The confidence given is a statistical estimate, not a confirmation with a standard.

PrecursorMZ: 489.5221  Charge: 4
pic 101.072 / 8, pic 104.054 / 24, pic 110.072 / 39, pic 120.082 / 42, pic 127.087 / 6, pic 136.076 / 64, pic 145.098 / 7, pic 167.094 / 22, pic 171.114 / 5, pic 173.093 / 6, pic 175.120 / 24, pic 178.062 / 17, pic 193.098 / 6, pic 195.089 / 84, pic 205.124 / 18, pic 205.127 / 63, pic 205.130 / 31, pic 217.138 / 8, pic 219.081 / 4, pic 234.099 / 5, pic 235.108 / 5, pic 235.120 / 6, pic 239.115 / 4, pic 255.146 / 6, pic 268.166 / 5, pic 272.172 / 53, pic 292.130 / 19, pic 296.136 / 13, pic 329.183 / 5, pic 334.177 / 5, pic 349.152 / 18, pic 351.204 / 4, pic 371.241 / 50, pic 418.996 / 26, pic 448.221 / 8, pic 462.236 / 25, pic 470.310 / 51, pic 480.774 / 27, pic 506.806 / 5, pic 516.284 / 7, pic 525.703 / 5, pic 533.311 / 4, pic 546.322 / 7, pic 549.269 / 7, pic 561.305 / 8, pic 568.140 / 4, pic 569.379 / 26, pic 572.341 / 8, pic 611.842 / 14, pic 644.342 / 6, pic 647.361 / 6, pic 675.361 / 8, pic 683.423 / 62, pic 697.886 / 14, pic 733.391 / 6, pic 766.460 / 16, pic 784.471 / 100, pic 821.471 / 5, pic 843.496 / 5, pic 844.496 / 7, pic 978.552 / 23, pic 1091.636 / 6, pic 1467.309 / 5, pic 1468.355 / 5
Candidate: IGYQVTAMIGHTNVVVPR
Posterior probability: 99%
Chemical formula: C87H143N25O24S | Precursor error: +6.9 ppm | Share of listed intensity explained: 73% | Backbone bonds with an ion: 15 of 17 | Protein's organism: Homo sapiens | Order not fixed by the main ion series: I1-G2, G10-H11
Matched peaks:
y_7: 784.471
int GH: 195.089
Y immonium: 136.076
y_6: 683.423
y_2: 272.172
y_4: 470.310
y_3: 371.241
H immonium: 110.072
y_9-H2O 2+: 480.774
y_5: 569.379
b_4: 462.236
M immonium: 104.054
y_1: 175.120
y_9: 978.552
int GH-CO: 167.094
int YQ: 292.130
int GYQ: 349.152
y_7-H2O: 766.460
y_11 2+: 611.842
y_13 2+: 697.886
int GHT: 296.136
int GYQV: 448.221
Q immonium: 101.072
b_5: 561.305
y_10 2+: 546.322
int TA-CO: 145.098
b_7: 733.391
int TA: 173.093
b_6-H2O: 644.342
y_12 2+: 647.361
y_2-NH3: 255.146
y_10: 1091.636
int QVT: 329.183
b_2: 171.114
b_3: 334.177
int HT: 239.115
a_5: 533.311

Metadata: Species of origin: Homo sapiens. Digestion of the proteins employed trypsin. Peptide fragmentation: HCD.